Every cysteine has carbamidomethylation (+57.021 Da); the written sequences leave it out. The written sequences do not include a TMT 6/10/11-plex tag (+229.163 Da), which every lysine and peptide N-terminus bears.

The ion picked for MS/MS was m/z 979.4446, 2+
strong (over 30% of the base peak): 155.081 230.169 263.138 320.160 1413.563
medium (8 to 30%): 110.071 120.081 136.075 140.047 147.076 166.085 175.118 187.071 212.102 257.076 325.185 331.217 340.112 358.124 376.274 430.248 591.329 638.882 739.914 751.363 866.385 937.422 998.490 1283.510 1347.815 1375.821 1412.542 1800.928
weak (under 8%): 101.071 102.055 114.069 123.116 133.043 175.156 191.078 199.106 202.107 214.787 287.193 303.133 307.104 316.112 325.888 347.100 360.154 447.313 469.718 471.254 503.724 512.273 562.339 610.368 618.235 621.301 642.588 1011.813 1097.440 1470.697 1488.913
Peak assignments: 166.085 y1 +F; 263.138 y2 +P; 320.160 y3 +G; 331.217 b1 +T; 591.329 b3 +PY; 751.363 b4 +C; 866.385 b5 +D; 937.422 b6 +A; 1097.440 b7 +C; 1283.510 b9 +GE; 1412.542 b10 +E; 316.112 internal GEE; 347.100 internal CDA; 102.055 imm(E); 120.081 imm(F); 133.043 imm(C(cam)); 136.075 imm(Y); 230.169 intact tag
Shortlist:
1. TPYCDACGEEILGPF [0.99]
Mods: only the fixed ones | Molecular formula: C83[13C]4H129N18[15N]O28S2 | Theoretical neutral mass: 1956.8800 Da | Intensity explained: 44% | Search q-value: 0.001 | Observed mass: 1956.875 Da | Stretches of unproven order: P2-Y3, G8-E9

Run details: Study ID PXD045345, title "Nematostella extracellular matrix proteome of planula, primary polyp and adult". The sample was prepared from Nematostella vectensis. Sample details: material: decellularized mesoglea (extracellular matrix). The proteins were cleaved with trypsin. Measurements were performed with Q Exactive as the instrument.